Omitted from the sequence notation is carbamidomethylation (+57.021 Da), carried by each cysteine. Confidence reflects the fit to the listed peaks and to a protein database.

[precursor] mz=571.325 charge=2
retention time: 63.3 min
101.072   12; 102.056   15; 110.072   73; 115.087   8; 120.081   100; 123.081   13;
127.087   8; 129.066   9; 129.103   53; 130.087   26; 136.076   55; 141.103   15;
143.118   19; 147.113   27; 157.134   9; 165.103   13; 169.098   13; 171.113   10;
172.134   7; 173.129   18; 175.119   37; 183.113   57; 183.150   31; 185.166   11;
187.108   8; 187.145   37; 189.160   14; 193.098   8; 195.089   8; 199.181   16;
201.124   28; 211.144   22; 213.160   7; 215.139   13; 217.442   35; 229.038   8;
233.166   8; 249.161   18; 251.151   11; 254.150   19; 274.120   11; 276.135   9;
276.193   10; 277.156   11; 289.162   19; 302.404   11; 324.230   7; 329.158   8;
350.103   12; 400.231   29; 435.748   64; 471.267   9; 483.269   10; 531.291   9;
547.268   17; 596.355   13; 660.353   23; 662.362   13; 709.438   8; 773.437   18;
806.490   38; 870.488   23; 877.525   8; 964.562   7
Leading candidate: ISAPLLM(ox)PQR, probability 0.99
Modified residues: oxidation on M7
Intensity explained: 35%
Backbone bonds with an ion: 7 of 9
Organism: Homo sapiens
Observed mass: 1140.635 Da
Ion assignments:
- 435.748: y7^2+
- 183.113: b2-18
- 806.490: y7-64
- 175.119: y1
- 400.231: y3
- 201.124: b2
- 870.488: y7
- 660.353: y5
- 254.150: b3-18
- 173.129: a2
- 773.437: y6
- 547.268: y4
- 596.355: y5-64
- 101.072: Imm-Q
- 483.269: y4-64
- 471.267: y8^2+
- 709.438: y6-64
- 877.525: y8-64
- 964.562: y9-64
- 324.230: internal PLL

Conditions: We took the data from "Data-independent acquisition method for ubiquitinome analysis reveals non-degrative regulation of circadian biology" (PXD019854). In terms of species, the sample is from Homo sapiens. The sample: strain: U2OS; material: cells; treatment: MG132 (proteasome inhibitor); dose: 10 µM; time: 4 h; medium: DMEM with 10% fetal bovine serum; extract: diGly (K-ε-GG) antibody enrichment; fraction: pool P1. Protease for the digest: trypsin. The measurements used Q Exactive as the mass spectrometer and HCD for fragmentation.